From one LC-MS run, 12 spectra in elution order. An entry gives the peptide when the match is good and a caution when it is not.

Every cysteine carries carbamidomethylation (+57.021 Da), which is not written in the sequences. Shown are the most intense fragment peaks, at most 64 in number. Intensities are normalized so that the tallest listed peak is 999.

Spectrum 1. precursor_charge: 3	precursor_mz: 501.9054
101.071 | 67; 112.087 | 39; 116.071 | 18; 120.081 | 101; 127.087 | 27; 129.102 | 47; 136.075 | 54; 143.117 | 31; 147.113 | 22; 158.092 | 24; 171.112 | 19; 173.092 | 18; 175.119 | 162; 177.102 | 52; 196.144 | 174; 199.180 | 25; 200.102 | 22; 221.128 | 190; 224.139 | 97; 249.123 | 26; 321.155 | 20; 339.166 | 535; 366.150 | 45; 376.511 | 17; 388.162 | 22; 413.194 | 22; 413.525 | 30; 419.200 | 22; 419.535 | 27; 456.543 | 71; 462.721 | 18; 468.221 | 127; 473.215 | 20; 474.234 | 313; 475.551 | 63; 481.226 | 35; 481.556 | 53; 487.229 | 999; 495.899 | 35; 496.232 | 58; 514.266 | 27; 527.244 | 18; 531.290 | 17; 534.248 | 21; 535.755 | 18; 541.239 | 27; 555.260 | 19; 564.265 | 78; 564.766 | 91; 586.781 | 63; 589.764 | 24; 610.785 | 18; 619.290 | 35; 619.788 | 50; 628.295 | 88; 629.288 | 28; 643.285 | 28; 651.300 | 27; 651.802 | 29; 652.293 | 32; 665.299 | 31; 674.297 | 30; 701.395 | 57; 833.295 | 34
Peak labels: no ion series assigned
Sequence: unknown
Neutral mass: 1502.694 Da

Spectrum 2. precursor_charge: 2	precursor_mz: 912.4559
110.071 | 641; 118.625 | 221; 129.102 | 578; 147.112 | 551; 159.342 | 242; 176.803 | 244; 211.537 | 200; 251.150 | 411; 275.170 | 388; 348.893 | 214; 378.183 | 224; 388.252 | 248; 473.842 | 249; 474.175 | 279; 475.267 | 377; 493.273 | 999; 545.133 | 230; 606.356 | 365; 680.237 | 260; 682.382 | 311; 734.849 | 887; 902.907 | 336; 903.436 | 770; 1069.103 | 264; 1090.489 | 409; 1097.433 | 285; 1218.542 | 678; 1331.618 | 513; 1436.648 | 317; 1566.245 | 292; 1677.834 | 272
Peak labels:
  147.11 y1
  275.17 y3
  388.25 y4
  1090.49 y11
  1218.54 y12
  1331.62 y13
  734.85 y14²⁺
  493.27 b4
  606.36 b5
  1436.65 b13
  129.10 y1-H2O
  1677.83 y16-NH3
  475.27 b4-H2O
  903.44 p-H2O²⁺
  251.15 internal LH
  110.07 H immonium
Sequence: EILHIQGGQCGN(+0.98)QIGAK
Match confidence: 0.40
Could also be: EILHIQGGQCGNQ(+0.98)IGAK 0.30; EILHIQGGQ(+0.98)CGNQIGAK 0.20
Too few site-determining ions to place the modification firmly.
Neutral mass: 1822.897 Da

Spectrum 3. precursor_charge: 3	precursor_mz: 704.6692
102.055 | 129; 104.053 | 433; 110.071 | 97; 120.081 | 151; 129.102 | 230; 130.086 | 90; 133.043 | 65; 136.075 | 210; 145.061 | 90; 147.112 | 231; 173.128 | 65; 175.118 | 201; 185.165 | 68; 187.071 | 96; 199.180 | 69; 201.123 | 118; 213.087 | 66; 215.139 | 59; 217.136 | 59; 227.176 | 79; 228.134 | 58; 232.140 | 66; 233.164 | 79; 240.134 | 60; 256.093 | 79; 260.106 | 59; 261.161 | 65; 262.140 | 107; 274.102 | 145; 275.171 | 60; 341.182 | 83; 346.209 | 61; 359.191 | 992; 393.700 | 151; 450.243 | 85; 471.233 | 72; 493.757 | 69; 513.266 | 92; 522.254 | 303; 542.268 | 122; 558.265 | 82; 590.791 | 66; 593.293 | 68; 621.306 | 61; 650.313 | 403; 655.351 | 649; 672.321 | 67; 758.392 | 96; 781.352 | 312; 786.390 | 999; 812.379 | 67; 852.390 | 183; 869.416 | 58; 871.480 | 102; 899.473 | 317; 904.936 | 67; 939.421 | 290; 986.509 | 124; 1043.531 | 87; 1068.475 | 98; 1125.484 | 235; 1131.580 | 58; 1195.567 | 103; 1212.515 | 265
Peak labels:
  147.11 y1
  262.14 y2
  359.19 y3
  522.25 y4
  593.29 y5
  650.31 y6
  781.35 y7
  852.39 y8
  939.42 y9
  1125.48 y11
  1212.52 y12
  471.23 b4
  542.27 b5
  655.35 b6
  786.39 b7
  393.70 b7²⁺
  899.47 b8
  450.24 b8²⁺
  986.51 b9
  493.76 b9²⁺
  1043.53 b10
  129.10 y1-H2O
  130.09 y1-NH3
  341.18 y3-H2O
  812.38 y16-NH3²⁺
  513.27 b10-H2O²⁺
  621.31 b12-H2O²⁺
  758.39 a7
  871.48 a8
  145.06 internal SG
  173.13 internal LS-CO
  187.07 internal AD
  201.12 internal LS
  213.09 internal PD
  256.09 internal SGE-H2O
  260.11 internal AMG
  274.10 internal SGE
  102.06 E immonium
  104.05 M immonium
  136.08 Y immonium
Sequence: QRADALMLSGESAMGAYPDK at M+1
Match confidence: 0.98
PTMs: none
Cleavages seen: 16 of 19
Protein: Pyruvate kinase (AXG93_3833s1110, A0A176VLF3)
Organism: Marchantia polymorpha
Neutral mass: 2110.986 Da (M+1 peak)

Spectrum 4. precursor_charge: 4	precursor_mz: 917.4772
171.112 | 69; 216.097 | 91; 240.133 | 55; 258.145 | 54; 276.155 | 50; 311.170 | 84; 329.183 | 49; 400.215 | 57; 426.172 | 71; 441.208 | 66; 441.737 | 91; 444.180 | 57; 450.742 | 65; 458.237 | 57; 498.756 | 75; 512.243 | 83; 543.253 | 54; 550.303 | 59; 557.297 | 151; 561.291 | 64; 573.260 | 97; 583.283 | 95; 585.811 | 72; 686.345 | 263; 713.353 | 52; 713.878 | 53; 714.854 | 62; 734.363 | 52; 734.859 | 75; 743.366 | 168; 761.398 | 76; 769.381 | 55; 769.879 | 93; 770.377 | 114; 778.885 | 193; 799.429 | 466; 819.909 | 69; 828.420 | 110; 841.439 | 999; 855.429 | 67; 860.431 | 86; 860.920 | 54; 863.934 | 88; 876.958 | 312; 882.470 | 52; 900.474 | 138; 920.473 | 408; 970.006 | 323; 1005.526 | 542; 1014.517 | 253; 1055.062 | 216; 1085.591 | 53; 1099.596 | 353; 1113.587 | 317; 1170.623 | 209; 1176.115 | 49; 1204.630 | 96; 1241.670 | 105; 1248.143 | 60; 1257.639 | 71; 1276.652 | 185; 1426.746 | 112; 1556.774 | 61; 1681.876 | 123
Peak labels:
  276.16 y2
  761.40 y6
  311.17 y8³⁺
  1099.60 y10
  550.30 y10²⁺
  1241.67 y12
  1426.75 y15
  713.88 y15²⁺
  1681.88 y18
  841.44 y18²⁺
  561.29 y18³⁺
  876.96 y19²⁺
  920.47 y20²⁺
  970.01 y21²⁺
  1005.53 y22²⁺
  1055.06 y23²⁺
  1176.12 y27²⁺
  1204.63 y28²⁺
  1276.65 y30²⁺
  458.24 b4
  573.26 b5
  686.35 b6
  799.43 b7
  400.22 b7²⁺
  900.47 b8
  450.74 b8²⁺
  1014.52 b9
  1113.59 b10
  557.30 b10²⁺
  585.81 b11²⁺
  1257.64 b12
  714.85 b15²⁺
  743.37 b16²⁺
  1556.77 b17
  778.89 b17²⁺
  828.42 b18²⁺
  863.93 b19²⁺
  258.15 y2-H2O
  441.21 b4-NH3
  882.47 b8-H2O
  441.74 b8-H2O²⁺
  498.76 b9-H2O²⁺
  734.36 b16-H2O²⁺
  734.86 b16-NH3²⁺
  769.88 b17-H2O²⁺
  770.38 b17-NH3²⁺
  819.91 b18-NH3²⁺
  855.43 b19-NH3²⁺
  1085.59 a10
  171.11 internal AV
  216.10 internal TN
  240.13 internal AAP
  329.18 internal ITN
Sequence: RSVDDLITNVGSGGGGAVAVSAPSAGGAAAPAAVEKVEEK at M+2
Match confidence: 0.99
PTMs: none
Cleavages seen: 24 of 39
Neutral mass: 3665.880 Da (M+2 peak)

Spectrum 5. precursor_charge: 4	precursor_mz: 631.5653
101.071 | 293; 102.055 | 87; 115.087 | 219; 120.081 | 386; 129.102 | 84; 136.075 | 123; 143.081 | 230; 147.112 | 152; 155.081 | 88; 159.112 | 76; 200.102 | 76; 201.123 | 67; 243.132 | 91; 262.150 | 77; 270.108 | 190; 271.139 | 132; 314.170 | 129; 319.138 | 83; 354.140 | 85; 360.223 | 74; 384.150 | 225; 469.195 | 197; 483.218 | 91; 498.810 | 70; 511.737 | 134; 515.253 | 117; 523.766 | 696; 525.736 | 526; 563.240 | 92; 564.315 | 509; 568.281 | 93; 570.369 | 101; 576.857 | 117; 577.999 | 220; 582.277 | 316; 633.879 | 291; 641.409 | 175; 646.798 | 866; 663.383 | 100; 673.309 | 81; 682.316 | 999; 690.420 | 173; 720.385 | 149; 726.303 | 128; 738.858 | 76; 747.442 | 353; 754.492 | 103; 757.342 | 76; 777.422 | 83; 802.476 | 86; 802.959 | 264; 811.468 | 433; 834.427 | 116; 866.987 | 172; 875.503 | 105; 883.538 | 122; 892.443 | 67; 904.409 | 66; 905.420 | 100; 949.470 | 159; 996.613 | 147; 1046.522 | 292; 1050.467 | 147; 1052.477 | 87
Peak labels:
  147.11 y1
  360.22 y3
  564.32 y5
  663.38 y6
  777.42 y7
  892.44 y8
  949.47 y9
  1046.52 y10
  523.77 y10²⁺
  469.20 b8²⁺
  1050.47 b9
  525.74 b9²⁺
  582.28 b10²⁺
  646.80 b11²⁺
  682.32 b12²⁺
  738.86 b13²⁺
  129.10 y1-H2O
  515.25 y10-NH3²⁺
  673.31 b12-H2O²⁺
  159.11 a2
  155.08 internal PG
  243.13 internal LE
  270.11 internal PGD
  271.14 internal NVG
  314.17 internal EAL
  319.14 internal GFN
  384.15 internal PGDN
  483.22 internal PGDNV
  102.06 E immonium
  120.08 F immonium
Sequence: SVEM(+15.99)HHEALLEALPGDNVGFNVK at M+1
Match confidence: 0.80
Could also be: SVEMH(+15.99)HEALLEALPGDNVGFNVK at M+1 0.10; SVEMHH(+15.99)EALLEALPGDNVGFNVK at M+1 0.10
Too few site-determining ions to place the modification firmly.
Neutral mass: 2522.232 Da (M+1 peak)

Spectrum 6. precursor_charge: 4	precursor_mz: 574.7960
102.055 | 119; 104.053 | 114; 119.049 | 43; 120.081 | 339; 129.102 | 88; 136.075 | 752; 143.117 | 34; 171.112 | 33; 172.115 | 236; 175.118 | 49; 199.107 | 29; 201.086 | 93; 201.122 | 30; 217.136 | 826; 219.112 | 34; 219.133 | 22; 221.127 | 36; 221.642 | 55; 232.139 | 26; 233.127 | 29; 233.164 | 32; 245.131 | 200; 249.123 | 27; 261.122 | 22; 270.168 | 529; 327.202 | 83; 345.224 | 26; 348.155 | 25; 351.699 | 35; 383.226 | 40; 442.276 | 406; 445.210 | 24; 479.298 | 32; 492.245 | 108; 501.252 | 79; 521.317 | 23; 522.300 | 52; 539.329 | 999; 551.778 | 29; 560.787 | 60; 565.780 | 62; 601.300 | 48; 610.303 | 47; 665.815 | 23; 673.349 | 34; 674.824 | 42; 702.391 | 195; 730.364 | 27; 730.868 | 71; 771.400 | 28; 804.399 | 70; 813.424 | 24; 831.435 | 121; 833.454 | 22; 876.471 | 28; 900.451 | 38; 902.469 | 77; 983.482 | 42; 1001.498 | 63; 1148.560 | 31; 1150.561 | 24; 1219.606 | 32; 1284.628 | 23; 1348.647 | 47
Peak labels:
  175.12 y1
  232.14 y2
  345.22 y3
  442.28 y4
  221.64 y4²⁺
  539.33 y5
  270.17 y5²⁺
  702.39 y6
  351.70 y6²⁺
  831.44 y7
  902.47 y8
  245.13 b2
  522.30 y5-NH3
  813.42 y7-H2O
  217.14 a2
  143.12 internal LG-CO
  171.11 internal LG
  199.11 internal PT
  201.09 internal AE
  201.12 internal TV
  219.11 internal FA
  221.13 internal TF-CO
  233.13 internal YP-CO
  249.12 internal TF
  261.12 internal YP
  327.20 internal PTK
  348.16 internal M(+15.99)TV
  445.21 internal PM(+15.99)TV
  102.06 E immonium
  104.05 M immonium
  120.08 F immonium
  136.08 Y immonium
Sequence: MIPTKPM(+15.99)TVETFAEYPPLGR at M+2
Match confidence: 0.80
Neutral mass: 2295.155 Da (M+2 peak)

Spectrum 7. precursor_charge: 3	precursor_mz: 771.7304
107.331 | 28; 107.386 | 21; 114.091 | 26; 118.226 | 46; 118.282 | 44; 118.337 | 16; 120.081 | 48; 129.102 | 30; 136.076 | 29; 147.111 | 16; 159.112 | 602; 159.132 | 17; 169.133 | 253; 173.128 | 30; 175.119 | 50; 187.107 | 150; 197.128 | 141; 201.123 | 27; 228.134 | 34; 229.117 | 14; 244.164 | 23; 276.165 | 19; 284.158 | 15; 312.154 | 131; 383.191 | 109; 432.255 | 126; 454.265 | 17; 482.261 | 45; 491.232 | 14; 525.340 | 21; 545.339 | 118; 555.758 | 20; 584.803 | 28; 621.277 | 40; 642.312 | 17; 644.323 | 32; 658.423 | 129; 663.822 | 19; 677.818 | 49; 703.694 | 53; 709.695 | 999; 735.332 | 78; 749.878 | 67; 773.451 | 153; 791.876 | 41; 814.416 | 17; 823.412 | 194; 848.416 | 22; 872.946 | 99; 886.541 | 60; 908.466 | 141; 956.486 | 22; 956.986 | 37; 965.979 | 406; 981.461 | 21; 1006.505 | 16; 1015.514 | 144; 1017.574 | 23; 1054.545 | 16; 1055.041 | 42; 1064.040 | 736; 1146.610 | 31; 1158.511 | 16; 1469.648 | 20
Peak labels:
  175.12 y1
  276.17 y2
  432.26 y4
  545.34 y5
  658.42 y6
  773.45 y7
  886.54 y8
  1017.57 y9
  1146.61 y10
  642.31 y11²⁺
  749.88 y13²⁺
  823.41 y14²⁺
  872.95 y15²⁺
  908.47 y16²⁺
  965.98 y17²⁺
  1015.51 y18²⁺
  1064.04 y19²⁺
  709.70 y19³⁺
  187.11 b2
  284.16 b3
  814.42 y14-H2O²⁺
  1006.51 y18-H2O²⁺
  1055.04 y19-H2O²⁺
  159.11 a2
  169.13 internal VP-CO
  173.13 internal VT-CO
  197.13 internal VP
  201.12 internal VT
  229.12 internal ID
  312.15 internal PVD
  383.19 internal PVDA
  482.26 internal PVDAV
  120.08 F immonium
Sequence: SVPVDAVFSKDEMIDIIGVTR with a sodium ion in place of a proton (+21.982 Da) (unlocalised)
Match confidence: 0.90
Protein: Ribosomal protein L3 (AXG93_461s1200, A0A176VDP4)
Organism: Marchantia polymorpha
Neutral mass: 2312.169 Da

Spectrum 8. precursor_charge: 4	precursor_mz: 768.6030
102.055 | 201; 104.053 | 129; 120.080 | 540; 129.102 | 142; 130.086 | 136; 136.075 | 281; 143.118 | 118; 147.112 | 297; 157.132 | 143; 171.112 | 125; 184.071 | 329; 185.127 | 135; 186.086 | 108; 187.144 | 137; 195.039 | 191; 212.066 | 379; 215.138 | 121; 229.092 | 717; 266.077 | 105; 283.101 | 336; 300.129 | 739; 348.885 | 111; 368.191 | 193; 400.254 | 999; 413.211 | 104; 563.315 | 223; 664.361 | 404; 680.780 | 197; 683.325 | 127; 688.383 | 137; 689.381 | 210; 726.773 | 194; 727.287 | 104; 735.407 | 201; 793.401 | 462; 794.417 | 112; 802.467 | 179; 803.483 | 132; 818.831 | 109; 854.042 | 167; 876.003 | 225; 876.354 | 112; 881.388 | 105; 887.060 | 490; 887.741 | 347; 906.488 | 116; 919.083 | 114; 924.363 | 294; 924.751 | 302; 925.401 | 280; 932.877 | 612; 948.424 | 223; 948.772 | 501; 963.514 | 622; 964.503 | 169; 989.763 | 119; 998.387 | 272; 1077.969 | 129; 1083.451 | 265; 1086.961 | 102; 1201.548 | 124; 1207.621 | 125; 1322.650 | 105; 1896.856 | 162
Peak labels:
  147.11 y1
  400.25 y4
  563.32 y5
  664.36 y6
  793.40 y7
  906.49 y8
  963.51 y9
  1207.62 y11
  1322.65 y12
  1086.96 y19²⁺
  854.04 y22³⁺
  887.06 y23³⁺
  924.75 y24³⁺
  948.42 y25³⁺
  229.09 b2
  300.13 b3
  413.21 b4
  818.83 b14²⁺
  932.88 b16²⁺
  998.39 b17²⁺
  1083.45 b19²⁺
  129.10 y1-H2O
  130.09 y1-NH3
  1077.97 y19-H2O²⁺
  212.07 b2-NH3
  283.10 b3-NH3
  924.36 b16-NH3²⁺
  143.12 internal IG-CO
  157.13 internal AI-CO
  171.11 internal IG
  185.13 internal AI
  186.09 internal NA
  102.06 E immonium
  104.05 M immonium
  120.08 F immonium
  136.08 Y immonium
Sequence: NNAIVCNIGHFDNEIDMLGLETYPGVK with a calcium ion in place of two protons (+37.947 Da) (unlocalised)
Match confidence: 0.90
Protein: Adenosylhomocysteinase (AXG93_4360s1170, A0A176W2L4)
Organism: Marchantia polymorpha
Neutral mass: 3070.383 Da

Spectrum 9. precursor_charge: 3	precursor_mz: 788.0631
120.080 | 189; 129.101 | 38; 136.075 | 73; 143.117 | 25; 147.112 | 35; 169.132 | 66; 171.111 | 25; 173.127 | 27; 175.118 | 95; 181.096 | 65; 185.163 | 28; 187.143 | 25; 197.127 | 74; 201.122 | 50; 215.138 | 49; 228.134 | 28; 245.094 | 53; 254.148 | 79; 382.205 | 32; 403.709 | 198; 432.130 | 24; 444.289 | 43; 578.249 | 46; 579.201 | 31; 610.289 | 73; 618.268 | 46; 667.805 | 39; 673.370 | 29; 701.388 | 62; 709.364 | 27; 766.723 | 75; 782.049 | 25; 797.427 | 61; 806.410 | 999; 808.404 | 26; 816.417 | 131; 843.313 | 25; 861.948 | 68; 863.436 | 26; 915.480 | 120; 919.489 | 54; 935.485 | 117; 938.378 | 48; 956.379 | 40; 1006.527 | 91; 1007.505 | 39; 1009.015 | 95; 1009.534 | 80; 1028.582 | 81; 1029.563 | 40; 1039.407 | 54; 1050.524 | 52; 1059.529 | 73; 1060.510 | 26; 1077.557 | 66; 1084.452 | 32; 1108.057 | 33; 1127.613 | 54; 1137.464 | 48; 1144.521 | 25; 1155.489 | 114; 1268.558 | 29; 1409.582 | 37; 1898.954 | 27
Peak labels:
  175.12 y1
  444.29 y4
  701.39 y6
  816.42 y7
  915.48 y8
  1028.58 y9
  1127.61 y10
  861.95 y15²⁺
  935.49 y16²⁺
  1009.02 y17²⁺
  1059.53 y18²⁺
  1108.06 y19²⁺
  245.09 b2
  1039.41 b8
  1050.52 y18-H2O²⁺
  181.10 b2-CH4SO
  766.72 p-CH4SO³⁺
  782.05 p-H2O³⁺
  120.08 F immonium
Sequence: M(+15.99)PTFFETFPVVLVDEQGIVR and a sodium ion in place of a proton (+21.982 Da), position not fixed by the fragments
Match confidence: 0.85
Protein: Photosystem II CP47 reaction center protein (psbB, P06412)
Organism: Marchantia polymorpha
Neutral mass: 2361.167 Da

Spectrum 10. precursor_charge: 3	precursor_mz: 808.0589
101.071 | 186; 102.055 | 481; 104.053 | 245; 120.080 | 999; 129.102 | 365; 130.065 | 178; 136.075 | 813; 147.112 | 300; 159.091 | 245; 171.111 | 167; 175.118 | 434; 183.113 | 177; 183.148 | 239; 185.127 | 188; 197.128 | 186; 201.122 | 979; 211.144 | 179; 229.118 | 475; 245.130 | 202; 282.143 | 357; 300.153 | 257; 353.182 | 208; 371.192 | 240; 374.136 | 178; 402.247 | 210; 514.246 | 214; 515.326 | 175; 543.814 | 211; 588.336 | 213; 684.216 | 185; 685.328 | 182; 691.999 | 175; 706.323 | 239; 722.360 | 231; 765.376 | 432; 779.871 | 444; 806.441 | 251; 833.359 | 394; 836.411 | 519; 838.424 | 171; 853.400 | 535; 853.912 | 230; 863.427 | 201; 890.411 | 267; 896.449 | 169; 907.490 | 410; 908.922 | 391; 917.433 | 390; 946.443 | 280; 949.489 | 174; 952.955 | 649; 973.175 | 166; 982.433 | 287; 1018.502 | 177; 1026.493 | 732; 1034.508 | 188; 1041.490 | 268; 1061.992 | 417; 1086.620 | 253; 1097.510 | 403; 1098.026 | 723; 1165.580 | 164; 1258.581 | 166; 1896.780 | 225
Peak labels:
  175.12 y1
  402.25 y3
  515.33 y4
  806.44 y6
  907.49 y7
  779.87 y14²⁺
  853.40 y15²⁺
  917.43 y16²⁺
  952.96 y17²⁺
  1026.49 y18²⁺
  1061.99 y19²⁺
  1097.51 y20²⁺
  229.12 b2
  300.15 b3
  371.19 b4
  1258.58 b12
  908.92 y16-NH3²⁺
  282.14 b3-H2O
  353.18 b4-H2O
  102.06 a1
  201.12 a2
  171.11 internal VA
  101.07 Q immonium
  120.08 F immonium
  136.08 Y immonium
Sequence: EVAAFAQFGSDLDAATQYLLNR with a sodium ion in place of a proton (+21.982 Da) (unlocalised)
Match confidence: 0.90
Protein: ATP synthase subunit alpha, mitochondrial (ATPA, P26854)
Organism: Marchantia polymorpha
Neutral mass: 2421.155 Da

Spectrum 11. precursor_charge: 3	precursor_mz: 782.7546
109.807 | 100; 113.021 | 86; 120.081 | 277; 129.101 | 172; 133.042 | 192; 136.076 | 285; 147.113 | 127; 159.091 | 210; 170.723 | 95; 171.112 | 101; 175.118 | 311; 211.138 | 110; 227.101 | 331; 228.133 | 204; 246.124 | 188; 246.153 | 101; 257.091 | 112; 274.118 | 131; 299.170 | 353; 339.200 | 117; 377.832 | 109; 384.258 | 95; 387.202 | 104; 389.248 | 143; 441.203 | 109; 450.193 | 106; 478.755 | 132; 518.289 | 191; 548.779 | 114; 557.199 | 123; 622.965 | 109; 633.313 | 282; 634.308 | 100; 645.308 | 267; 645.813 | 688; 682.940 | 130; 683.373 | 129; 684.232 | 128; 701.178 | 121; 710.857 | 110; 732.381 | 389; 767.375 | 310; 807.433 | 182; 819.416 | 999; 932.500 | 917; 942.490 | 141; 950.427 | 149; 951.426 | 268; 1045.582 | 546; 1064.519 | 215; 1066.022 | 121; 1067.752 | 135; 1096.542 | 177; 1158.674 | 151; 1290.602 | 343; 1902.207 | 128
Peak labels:
  175.12 y1
  389.25 y3
  518.29 y4
  633.31 y5
  732.38 y6
  819.42 y7
  932.50 y8
  1045.58 y9
  1158.67 y10
  228.13 b2
  299.17 b3
  387.20 internal CLI
  133.04 C(cam) immonium
Sequence: INALTAATEAACLILSVDETIR at M+1
Match confidence: 0.99
PTMs: only the fixed ones
Cleavages seen: 11 of 21
Neutral mass: 2345.242 Da (M+1 peak)

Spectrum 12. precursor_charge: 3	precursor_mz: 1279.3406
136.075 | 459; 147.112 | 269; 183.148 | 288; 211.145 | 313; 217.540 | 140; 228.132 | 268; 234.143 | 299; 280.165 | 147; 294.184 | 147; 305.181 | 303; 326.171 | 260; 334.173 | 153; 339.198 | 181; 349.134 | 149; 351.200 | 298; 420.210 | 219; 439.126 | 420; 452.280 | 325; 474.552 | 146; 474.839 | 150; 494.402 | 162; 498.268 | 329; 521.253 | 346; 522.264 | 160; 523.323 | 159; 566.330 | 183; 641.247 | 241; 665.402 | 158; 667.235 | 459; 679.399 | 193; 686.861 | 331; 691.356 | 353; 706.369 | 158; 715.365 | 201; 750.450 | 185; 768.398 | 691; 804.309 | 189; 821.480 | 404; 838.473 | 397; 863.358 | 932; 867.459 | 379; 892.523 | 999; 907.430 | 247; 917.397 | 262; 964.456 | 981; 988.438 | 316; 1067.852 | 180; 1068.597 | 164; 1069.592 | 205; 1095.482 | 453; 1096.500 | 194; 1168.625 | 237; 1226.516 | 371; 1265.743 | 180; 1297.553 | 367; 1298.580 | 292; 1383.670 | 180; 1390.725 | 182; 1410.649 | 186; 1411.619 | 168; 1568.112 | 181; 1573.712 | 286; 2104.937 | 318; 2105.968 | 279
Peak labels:
  147.11 y1
  234.14 y2
  305.18 y3
  420.21 y4
  521.25 y5
  691.36 y7
  907.43 y9
  964.46 y10
  1095.48 y11
  1226.52 y12
  1297.55 y13
  1410.65 y14
  1573.71 y15
  2104.94 y20
  228.13 b2
  566.33 b6
  679.40 b7
  750.45 b8
  821.48 b9
  892.52 b10
  1390.73 b15
  339.20 internal QPL
  452.28 internal PLGAI
  523.32 internal PLGAIA
  136.08 Y immonium
Sequence: VQPLGAIAAAPWGSALILPISYAYIAMMGSEGLTDASK at M+2
Match confidence: 0.99
PTMs: none
Cleavages seen: 21 of 37
Protein: Glycine cleavage system P protein (AXG93_1062s1130, A0A176W5Y8)
Organism: Marchantia polymorpha
Neutral mass: 3835.000 Da (M+2 peak)

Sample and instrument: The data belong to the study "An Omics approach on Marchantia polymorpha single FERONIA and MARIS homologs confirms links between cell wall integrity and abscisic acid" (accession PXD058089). Source organism: Marchantia polymorpha. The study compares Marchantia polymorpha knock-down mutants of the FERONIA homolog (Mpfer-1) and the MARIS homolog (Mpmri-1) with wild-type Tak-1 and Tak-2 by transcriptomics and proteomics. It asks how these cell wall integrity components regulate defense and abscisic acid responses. Conditions of this sample: run type: fraction series; material: thallus with rhizoids; pooled conditions: Tak-1, Tak-2, Mpfer-1, Mpmri-1; extract: strong cation exchange fractionation; fraction: SCX fraction 8. Proteins were digested with trypsin. Note that the data were acquired on Q Exactive Plus with HCD fragmentation.